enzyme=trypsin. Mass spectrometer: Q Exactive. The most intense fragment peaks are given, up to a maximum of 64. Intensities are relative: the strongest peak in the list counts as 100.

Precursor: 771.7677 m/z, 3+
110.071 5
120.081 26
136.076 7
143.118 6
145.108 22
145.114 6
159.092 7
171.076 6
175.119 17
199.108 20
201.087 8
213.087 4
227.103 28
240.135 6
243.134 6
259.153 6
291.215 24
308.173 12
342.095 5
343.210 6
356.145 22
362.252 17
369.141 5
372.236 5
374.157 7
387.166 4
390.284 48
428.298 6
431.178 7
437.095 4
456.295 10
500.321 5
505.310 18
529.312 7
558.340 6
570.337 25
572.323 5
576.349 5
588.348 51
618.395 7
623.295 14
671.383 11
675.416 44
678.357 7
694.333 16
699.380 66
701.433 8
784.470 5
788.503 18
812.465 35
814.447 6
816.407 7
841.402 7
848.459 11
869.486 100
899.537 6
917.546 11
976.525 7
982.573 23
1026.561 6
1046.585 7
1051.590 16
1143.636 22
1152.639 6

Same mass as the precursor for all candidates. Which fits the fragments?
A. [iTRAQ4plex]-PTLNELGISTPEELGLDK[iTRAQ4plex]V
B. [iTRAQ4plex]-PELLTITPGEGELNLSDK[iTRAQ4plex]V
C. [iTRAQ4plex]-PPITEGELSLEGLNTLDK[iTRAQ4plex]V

Candidate A: [iTRAQ4plex]-PTLNELGISTPEELGLDK[iTRAQ4plex]V. b and y ions matched to peaks: 16 for A, 2 for B and 3 for C.

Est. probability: 0.99
Peak annotations:
390.284: y2
505.310: y3
618.395: y4
675.416: y5
788.503: y6
917.546: y7
1046.585: y8
1143.636: y9
572.323: y9^2
343.210: b2
456.295: b3
570.337: b4
699.380: b5
812.465: b6
869.486: b7
982.573: b8
899.537: y7-18
1051.590: b9-18
1152.639: b10-18
428.298: a3
671.383: a5
784.470: a6
199.108: TP internal
227.103: PE internal
243.134: EL internal
356.145: PEE internal
558.340: GLDK[iTRAQ4plex] internal
145.108: intact tag